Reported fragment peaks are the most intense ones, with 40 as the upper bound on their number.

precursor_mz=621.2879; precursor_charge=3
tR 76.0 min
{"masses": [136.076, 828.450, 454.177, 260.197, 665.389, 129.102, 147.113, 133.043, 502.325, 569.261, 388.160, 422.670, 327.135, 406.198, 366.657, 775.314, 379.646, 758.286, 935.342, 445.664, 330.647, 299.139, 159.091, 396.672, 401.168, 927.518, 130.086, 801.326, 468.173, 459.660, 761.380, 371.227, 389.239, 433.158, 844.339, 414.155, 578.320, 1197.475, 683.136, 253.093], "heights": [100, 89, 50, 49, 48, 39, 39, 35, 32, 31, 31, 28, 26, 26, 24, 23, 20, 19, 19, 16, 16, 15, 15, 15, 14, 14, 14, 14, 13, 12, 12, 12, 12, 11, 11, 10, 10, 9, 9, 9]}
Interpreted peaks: y1-H2O 129.102, y1-NH3 130.086, imm C(cam) 133.043, imm Y 136.076, y1 147.113, internal DH 253.093, y2 260.197, internal YY-CO 299.139, internal YY 327.135, b5^2 330.647, y3-H2O 371.227, b6-NH3^2 379.646, b6^2 388.160, y3 389.239, internal YLE 406.198, b3 433.158, b7-NH3^2 459.660, b7^2 468.173, y4 502.325, internal YYLE 569.261, y5 665.389, b6-NH3 758.286, b6 775.314, y6 828.450, y7 927.518, b7 935.342, b9 1197.475
First choice: (+43.01)-HDHLNDC(+57.02)VYYLEIK (confidence 35%)
Neutral mass: 1860.842 Da

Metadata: Digestion enzyme: trypsin. How were the spectra acquired? On Orbitrap Exploris 480, using HCD.